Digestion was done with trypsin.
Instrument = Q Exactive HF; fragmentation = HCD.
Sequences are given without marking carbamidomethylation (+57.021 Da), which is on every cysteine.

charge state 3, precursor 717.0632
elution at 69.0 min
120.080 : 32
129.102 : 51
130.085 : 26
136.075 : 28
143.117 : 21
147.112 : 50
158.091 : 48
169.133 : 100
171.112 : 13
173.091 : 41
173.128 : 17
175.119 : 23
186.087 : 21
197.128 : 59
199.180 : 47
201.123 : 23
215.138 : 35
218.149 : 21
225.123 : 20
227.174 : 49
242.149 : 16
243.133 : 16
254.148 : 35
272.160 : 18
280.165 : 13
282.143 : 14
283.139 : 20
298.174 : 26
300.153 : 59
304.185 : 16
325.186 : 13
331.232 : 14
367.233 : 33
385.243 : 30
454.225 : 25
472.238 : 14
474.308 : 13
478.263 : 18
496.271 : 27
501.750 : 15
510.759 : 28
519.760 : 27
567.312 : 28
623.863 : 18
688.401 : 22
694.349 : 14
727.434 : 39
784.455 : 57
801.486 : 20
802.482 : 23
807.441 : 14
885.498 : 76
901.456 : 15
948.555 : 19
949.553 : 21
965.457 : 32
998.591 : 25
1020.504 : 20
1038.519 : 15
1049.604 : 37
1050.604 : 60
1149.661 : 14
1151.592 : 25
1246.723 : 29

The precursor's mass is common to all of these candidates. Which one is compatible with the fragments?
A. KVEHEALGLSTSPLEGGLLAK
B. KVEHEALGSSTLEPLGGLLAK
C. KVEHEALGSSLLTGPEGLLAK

The peptide is KVEHEALGSSLLTGPEGLLAK (C). Matched b and y ions: 5 for A, 7 for B and 12 for C.

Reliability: 99%
Peak annotations:
- y1-H2O, 129.102
- y1-NH3, 130.085
- y1, 147.112
- y2-NH3, 201.123
- y2, 218.149
- int ALG, 242.149
- int LTG-H2O, 254.148
- int LTG, 272.160
- int EGL-H2O, 282.143
- int EGL, 300.153
- y3, 331.232
- int LLTG, 385.243
- b10-H2O(2+), 510.759
- b10(2+), 519.760
- b6, 694.349
- y7, 727.434
- y8, 784.455
- b7, 807.441
- y9, 885.498
- b18-NH3(2+), 901.456
- y10, 998.591
- b10-H2O, 1020.504
- b10, 1038.519
- b11, 1151.592